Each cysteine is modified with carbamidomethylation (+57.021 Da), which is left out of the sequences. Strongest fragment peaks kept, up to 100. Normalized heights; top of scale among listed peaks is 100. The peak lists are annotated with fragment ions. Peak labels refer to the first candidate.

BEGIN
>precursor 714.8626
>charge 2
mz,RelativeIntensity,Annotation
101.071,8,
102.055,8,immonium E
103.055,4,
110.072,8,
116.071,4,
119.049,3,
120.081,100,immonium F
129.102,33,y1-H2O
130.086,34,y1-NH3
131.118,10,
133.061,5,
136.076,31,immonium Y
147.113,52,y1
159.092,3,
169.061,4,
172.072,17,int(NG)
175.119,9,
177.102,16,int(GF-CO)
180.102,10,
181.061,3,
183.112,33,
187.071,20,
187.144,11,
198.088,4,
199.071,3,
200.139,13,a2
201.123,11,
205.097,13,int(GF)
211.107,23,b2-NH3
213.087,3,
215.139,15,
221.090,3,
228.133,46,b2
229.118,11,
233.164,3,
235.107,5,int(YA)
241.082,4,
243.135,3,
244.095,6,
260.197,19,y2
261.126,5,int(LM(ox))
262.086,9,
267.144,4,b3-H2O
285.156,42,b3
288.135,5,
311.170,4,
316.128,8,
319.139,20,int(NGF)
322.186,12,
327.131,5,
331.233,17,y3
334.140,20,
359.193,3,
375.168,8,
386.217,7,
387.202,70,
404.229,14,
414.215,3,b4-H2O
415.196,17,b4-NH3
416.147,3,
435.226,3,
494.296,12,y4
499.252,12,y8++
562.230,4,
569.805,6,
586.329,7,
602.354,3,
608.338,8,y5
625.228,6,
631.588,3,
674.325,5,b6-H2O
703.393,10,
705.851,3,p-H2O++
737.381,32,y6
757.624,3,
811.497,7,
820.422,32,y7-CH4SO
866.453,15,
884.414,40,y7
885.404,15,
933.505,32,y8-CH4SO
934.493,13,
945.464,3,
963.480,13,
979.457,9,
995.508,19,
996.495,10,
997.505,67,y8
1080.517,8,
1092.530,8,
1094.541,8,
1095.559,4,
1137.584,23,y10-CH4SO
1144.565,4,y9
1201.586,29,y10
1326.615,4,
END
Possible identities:
1) LNGFLM(ox)ENYALK: very strong, 99%
Monoisotopic mass: 1427.7119 Da | Intensity explained: 60% | Organism: Danio rerio | Neutral mass: 1427.711 Da | Stretches of unproven order: L1-N2

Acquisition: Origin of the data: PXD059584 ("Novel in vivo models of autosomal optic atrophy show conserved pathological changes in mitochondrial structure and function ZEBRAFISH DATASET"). Organism(s): Danio rerio. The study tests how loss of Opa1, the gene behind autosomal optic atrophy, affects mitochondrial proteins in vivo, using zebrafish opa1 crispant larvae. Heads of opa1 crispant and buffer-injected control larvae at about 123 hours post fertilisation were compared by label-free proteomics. Sample conditions: material: larval heads. The peptides come from proteins digested with trypsin. For these measurements the instrument was Q Exactive. Peaks come from MaxQuant's processed lists, in which most multiply charged fragments are given as 1+.